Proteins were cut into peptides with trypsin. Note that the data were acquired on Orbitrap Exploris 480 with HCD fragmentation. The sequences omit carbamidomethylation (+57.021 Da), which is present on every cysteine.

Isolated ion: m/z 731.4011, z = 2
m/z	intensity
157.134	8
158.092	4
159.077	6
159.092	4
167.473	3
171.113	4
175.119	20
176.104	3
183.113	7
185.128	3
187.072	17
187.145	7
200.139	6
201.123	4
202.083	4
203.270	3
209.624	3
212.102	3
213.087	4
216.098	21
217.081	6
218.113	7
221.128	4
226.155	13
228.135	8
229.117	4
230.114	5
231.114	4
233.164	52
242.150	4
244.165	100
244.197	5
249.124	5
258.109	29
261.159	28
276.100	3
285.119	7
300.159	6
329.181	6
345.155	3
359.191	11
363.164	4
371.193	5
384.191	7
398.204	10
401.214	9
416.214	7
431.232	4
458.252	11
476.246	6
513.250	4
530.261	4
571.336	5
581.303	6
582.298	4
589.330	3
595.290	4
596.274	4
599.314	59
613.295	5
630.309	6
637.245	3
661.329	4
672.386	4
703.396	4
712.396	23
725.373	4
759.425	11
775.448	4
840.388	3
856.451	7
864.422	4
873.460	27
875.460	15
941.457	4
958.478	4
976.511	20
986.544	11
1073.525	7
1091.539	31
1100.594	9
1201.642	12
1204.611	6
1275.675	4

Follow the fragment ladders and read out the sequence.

Precursor (2+) at m/z 731.4011: neutral mass 1460.788 Da.

y series, C-terminal end first, starting from the mass of water plus a proton (19.018):
y2 244.165: +225.147 = tentatively K + P, order unknown
y3 359.191: +115.026 = D
y4 458.252: +99.061 = V
y5 571.336: +113.084 = L/I
y6 672.386: +101.050 = T
y7 759.425: +87.039 = S
y8 873.460: +114.035 = N
y9 986.544: +113.084 = L/I
y10 1100.594: +114.050 = N
y11 1201.642: +101.048 = T
From the last y ion to the whole peptide (MH+): 260.15 = tentatively F + L/I, order unknown

b series read N-terminus first; origin at a proton (1.007):
b2 261.159: +260.152 = tentatively F + L/I, order unknown
b4 476.246: +215.087 = tentatively N + T, or Q + S, order unknown
b5 589.330: +113.084 = L/I

Sequence with mass gaps: <260.152>TNLNSTLVD<225.147>. Mass does not tell L from I, so L stands for either.

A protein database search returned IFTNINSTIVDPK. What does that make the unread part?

260.152: IF, 260.152 by calculation
225.147: PK, 225.148 by calculation
Whole peptide: calculated 1460.787 Da, measured 1460.788.

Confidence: secure
Marked peaks: y2 (244.165), a2 (233.164), b2 (261.159), y8 (873.460), y2-H2O (226.155), y11 (1201.642), y7 (759.425), y9 (986.544), y3 (359.191), y4 (458.252), y10 (1100.594), internal INST (416.214), y8-NH3 (856.451), b4 (476.246), internal TNI (329.181), y5 (571.336), y6 (672.386), internal FTN (363.164), internal FTN-H2O (345.155), b5 (589.330)